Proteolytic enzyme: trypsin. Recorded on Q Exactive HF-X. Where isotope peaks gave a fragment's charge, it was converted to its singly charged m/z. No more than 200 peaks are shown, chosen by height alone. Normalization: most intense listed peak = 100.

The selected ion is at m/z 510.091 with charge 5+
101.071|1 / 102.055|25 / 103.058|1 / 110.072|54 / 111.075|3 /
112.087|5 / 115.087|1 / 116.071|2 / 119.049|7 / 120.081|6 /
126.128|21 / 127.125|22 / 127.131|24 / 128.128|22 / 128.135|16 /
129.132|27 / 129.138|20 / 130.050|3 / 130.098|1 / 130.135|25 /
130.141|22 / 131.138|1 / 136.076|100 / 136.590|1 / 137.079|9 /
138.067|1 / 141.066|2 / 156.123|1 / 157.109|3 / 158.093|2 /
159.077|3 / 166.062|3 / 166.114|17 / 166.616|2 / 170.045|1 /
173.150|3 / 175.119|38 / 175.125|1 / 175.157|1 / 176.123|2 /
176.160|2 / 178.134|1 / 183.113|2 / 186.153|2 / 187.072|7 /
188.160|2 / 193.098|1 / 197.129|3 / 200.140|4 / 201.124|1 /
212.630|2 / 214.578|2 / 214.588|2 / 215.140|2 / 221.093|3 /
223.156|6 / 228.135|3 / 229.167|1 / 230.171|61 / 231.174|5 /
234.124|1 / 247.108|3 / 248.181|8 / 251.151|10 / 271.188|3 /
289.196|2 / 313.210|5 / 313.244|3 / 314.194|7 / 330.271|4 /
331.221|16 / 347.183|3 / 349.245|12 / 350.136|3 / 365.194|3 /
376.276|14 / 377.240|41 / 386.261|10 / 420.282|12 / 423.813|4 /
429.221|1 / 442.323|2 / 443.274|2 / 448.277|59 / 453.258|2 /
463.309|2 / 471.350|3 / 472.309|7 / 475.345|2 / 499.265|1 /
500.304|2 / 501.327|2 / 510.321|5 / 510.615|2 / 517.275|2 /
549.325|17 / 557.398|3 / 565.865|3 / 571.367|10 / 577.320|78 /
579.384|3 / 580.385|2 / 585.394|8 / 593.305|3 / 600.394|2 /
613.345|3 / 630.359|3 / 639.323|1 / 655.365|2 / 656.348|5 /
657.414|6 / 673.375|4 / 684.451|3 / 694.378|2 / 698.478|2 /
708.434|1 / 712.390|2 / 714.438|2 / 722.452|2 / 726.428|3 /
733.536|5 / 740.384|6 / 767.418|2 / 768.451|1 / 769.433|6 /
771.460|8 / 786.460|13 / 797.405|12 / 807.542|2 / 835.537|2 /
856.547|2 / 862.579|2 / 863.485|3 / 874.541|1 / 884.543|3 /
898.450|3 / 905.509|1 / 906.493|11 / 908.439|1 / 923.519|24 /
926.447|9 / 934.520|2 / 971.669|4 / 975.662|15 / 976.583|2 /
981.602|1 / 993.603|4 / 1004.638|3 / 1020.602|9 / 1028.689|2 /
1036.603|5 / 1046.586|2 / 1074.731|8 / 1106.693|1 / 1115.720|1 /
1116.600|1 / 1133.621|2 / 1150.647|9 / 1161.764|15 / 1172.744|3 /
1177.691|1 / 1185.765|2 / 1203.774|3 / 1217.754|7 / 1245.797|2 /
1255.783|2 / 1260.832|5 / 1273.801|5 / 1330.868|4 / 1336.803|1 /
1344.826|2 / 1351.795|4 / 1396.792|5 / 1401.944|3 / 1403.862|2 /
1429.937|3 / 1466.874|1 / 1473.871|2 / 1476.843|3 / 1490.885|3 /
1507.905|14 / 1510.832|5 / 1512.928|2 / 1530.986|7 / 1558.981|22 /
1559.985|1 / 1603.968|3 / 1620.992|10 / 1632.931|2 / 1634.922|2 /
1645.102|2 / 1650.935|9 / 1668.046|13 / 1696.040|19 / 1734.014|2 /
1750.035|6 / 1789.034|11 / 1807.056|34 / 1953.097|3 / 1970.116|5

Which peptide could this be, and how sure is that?
[TMT6plex]-FAEYGEIK[TMT6plex]NIHLNLDRR, 0.99

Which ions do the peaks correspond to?
mz,ion
102.06,imm(E)
103.06,imm(E) 13C
110.07,imm(H)
111.08,imm(H) 13C
112.09,imm(R-NH3)
120.08,imm(F)
126.13,reporter
127.13,reporter
127.13,reporter
128.13,reporter
128.14,reporter
129.13,reporter
129.14,reporter
130.14,reporter
130.14,reporter
131.14,reporter
136.08,imm(Y)
137.08,imm(Y) 13C
157.11,y1-H2O+
158.09,y1-NH3+
159.08,int(GE-CO)
166.11,y2++
166.62,y2++ 13C
175.12,y1+
176.12,y1+ 13C
187.07,int(GE)
193.10,int(YG-CO)
200.14,int(NI-CO)
221.09,int(YG)
223.16,int(IH-CO)
228.14,int(NI)
230.17,cleaved tag
231.17,cleaved tag 13C
251.15,int(IH)
313.21,y2-H2O+
314.19,y2-NH3+
331.22,y2+
349.25,a1+
350.14,int(EYG)
365.19,int(NIH)
377.24,b1+
420.28,a2+
429.22,y3-NH3+
448.28,b2+
453.26,y7-H2O++
471.35,int(IK[TMT6plex])
472.31,int(K[TMT6plex]N)
499.27,int(NLDR)
549.33,a3+
577.32,b3+
585.39,int(IK[TMT6plex]N)
600.39,int(EIK[TMT6plex])
655.37,y5-H2O+
656.35,y5-NH3+
657.41,int(GEIK[TMT6plex])
673.38,y5+
698.48,int(IK[TMT6plex]NI)
712.39,a4+
714.44,int(EIK[TMT6plex]N)
722.45,int(K[TMT6plex]NIH)
740.38,b4+
768.45,y6-H2O+
769.43,y6-NH3+
786.46,y6+
797.41,b5+
898.45,a6+
905.51,y7-H2O+
906.49,y7-NH3+
908.44,b6-H2O+
923.52,y7+
926.45,b6+
1036.60,y8+
1133.62,y9-NH3+
1150.65,y9+
1396.79,b8+
1490.89,y10-NH3+
1507.91,y10+
1510.83,b9+
1603.97,y11-NH3+
1620.99,y11+
1750.04,y12+
1789.03,y13-H2O+
1807.06,y13+
1953.10,y14-NH3+
1970.12,y14+

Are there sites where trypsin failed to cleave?
Missed cleavage count: 2; located after K8 and R16.

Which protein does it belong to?
RNA-binding protein 8A (RBM8A, Q9Y5S9), residues 93 to 109.